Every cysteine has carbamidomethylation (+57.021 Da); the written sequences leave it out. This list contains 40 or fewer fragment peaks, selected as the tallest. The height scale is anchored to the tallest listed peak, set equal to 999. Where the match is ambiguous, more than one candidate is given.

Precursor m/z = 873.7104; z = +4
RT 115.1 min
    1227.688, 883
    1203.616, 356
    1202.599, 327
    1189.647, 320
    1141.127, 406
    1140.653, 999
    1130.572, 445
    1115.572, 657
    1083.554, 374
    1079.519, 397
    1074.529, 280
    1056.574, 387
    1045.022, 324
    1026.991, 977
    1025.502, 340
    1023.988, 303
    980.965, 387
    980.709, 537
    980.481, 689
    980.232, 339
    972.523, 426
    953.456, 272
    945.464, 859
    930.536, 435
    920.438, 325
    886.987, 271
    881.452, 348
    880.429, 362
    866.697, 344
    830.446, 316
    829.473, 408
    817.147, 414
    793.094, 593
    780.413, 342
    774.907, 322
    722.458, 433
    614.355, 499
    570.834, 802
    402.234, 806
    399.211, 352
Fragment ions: y4 at 402.234; y11^2 at 570.834; y12^2 at 614.355; b15^2 at 774.907; y23^3 at 793.094; y8 at 829.473; y9 at 930.536; b18^2 at 945.464; y18^2 at 972.523; b19^2 at 1026.991; y20^2 at 1056.574; b20-H2O^2 at 1074.529; b20^2 at 1083.554; b10 at 1115.572; y11 at 1140.653; y12 at 1227.688
Putative peptide: DYDPKASKPLPPAPAPDEYLVSPITGEKIPASK
Certainty: fairly confident
Elemental formula: C160H251N37O50
Calculated monoisotopic mass: 3490.8236 Da
Error: -3.2 ppm
Backbone bonds with an ion: 11 of 32
Precursor neutral mass: 3490.812 Da
Order not fixed by the main ion series: D1-L10, P11-A13, P14-A15, P16-E18, P23-I24, G26-I29, P30-K33

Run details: Species in the dataset: Homo sapiens and Mus musculus. Proteolytic enzyme: trypsin. Instrument | Q Exactive.